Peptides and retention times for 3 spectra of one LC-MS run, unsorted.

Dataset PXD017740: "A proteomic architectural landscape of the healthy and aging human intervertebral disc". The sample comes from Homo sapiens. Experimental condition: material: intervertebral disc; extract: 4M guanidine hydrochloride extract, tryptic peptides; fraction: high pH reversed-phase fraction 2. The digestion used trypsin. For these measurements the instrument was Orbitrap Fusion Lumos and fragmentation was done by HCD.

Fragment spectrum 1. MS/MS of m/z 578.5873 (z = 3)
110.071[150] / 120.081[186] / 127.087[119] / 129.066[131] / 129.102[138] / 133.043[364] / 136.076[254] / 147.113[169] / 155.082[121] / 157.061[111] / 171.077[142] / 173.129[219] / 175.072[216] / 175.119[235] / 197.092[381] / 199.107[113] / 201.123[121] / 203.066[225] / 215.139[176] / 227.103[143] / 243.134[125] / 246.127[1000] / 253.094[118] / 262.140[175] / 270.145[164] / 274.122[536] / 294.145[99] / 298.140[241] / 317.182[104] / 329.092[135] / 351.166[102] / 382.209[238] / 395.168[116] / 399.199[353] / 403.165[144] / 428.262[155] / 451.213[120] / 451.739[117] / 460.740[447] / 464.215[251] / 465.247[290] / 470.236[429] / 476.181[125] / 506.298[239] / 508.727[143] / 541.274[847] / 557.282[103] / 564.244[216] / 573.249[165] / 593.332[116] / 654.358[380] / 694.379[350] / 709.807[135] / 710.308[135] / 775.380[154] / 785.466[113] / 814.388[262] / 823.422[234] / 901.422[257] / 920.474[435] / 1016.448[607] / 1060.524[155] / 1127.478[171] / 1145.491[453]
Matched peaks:
m/z 541.274: y5
m/z 1016.448: y9
m/z 1145.491: y10
m/z 470.236: y4
m/z 654.358: y6
m/z 133.043: immonium C(cam)
m/z 399.199: y3
m/z 814.388: y7
m/z 901.422: y8
m/z 298.140: b3-H2O
m/z 203.066: b2
m/z 175.072: a2
m/z 564.244: y10-H2O^2
m/z 262.140: y2
m/z 1127.478: y10-H2O
m/z 147.113: y1
m/z 573.249: y10^2
m/z 110.071: immonium H
m/z 403.165: internal C(cam)IE
m/z 508.727: y9^2
m/z 129.102: y1-H2O
m/z 710.308: y12^2 iso1
m/z 709.807: y12^2
m/z 476.181: b4
m/z 451.213: y8^2
m/z 395.168: internal AAHD
Possible identities:
  N(deam)SLC(cam)IEN(deam)SC(cam)IAAHDK: 98%
Elution time: 64.0 minutes

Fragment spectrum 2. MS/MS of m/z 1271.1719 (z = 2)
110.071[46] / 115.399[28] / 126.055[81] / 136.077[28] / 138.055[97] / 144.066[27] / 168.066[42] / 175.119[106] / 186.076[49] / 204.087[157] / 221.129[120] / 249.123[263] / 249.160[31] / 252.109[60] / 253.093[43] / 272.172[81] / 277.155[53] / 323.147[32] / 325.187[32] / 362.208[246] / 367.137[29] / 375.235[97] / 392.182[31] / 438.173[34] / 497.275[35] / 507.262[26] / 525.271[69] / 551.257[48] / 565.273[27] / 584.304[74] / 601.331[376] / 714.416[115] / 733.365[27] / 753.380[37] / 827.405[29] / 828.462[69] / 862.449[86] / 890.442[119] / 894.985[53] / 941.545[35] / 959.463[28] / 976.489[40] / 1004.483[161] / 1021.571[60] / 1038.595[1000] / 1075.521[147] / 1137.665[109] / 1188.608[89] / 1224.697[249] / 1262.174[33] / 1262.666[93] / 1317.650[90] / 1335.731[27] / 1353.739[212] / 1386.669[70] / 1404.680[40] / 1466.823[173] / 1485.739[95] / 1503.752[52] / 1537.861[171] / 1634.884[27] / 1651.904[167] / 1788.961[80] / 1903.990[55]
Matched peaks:
m/z 1038.595: y9
m/z 601.331: y5
m/z 249.123: b2
m/z 1224.697: y11
m/z 362.208: b3
m/z 1353.739: y12
m/z 1466.823: y13
m/z 1537.861: y14
m/z 1651.904: y15
m/z 1004.483: b8
m/z 1075.521: b9
m/z 221.129: a2
m/z 890.442: b7
m/z 714.416: y6
m/z 1137.665: y10
m/z 175.119: y1
m/z 375.235: y3
m/z 1485.739: b13-H2O
m/z 1262.666: precursor-NH3^2
m/z 1317.650: b11
m/z 1188.608: b10
m/z 862.449: a7
m/z 1788.961: y16
m/z 584.304: y5-NH3
m/z 1386.669: b12-H2O
m/z 525.271: b4
m/z 828.462: y7
m/z 252.109: internal HN
m/z 1021.571: y9-NH3
m/z 1903.990: y17
m/z 277.155: internal LY
m/z 894.985: y16^2
m/z 1503.752: b13
m/z 110.071: immonium H
m/z 253.093: internal DH
m/z 976.489: a8
m/z 1404.680: b12
m/z 753.380: b6
m/z 497.275: a4
m/z 941.545: y8
m/z 438.173: internal DHNA
m/z 1262.174: precursor-H2O^2
m/z 325.187: internal PLN
m/z 323.147: internal HNA
m/z 249.160: internal LY-CO
m/z 392.182: internal YLD
m/z 367.137: internal DHN
m/z 136.077: immonium Y
m/z 1335.731: y12-H2O
m/z 1634.884: y15-NH3
m/z 507.262: b4-H2O
Possible identities:
  TFLYLDHNALESVPLNLPESLR: 99%
Elution time: 149.3 minutes

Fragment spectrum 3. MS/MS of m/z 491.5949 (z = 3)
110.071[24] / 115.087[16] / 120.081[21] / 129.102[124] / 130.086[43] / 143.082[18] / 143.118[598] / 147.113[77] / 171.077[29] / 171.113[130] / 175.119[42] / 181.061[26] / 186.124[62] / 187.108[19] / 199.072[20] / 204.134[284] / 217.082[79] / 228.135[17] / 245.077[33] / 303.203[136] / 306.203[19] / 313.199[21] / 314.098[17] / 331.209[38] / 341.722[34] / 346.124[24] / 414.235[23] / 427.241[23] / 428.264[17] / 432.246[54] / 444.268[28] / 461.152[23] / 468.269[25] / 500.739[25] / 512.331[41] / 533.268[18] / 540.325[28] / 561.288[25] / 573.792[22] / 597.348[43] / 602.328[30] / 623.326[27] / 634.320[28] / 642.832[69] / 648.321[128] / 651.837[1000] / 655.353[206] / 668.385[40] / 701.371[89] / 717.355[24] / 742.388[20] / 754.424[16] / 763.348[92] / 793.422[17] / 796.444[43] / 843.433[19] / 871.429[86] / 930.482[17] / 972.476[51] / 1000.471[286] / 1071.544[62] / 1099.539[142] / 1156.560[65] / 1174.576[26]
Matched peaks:
m/z 651.837: y12^2
m/z 143.118: a2
m/z 204.134: y2
m/z 303.203: y3
m/z 171.113: b2
m/z 648.321: y6
m/z 129.102: y1-H2O
m/z 763.348: y7
m/z 701.371: y13^2
m/z 217.082: internal SE
m/z 147.113: y1
m/z 642.832: y12-H2O^2
m/z 186.124: y2-H2O
m/z 432.246: y4
m/z 130.086: y1-NH3
m/z 597.348: b6
m/z 623.326: y11^2
m/z 561.288: y5
m/z 346.124: internal SEE
m/z 461.152: internal DSEE
m/z 427.241: internal GVRN
m/z 414.235: y4-H2O
m/z 573.792: y10^2
m/z 313.199: internal GVR
m/z 199.072: internal SE-H2O
m/z 187.108: y2-NH3
m/z 228.135: b3
Possible identities:
  AVGVRNIDSEEVGK: 99%
Elution time: 32.7 minutes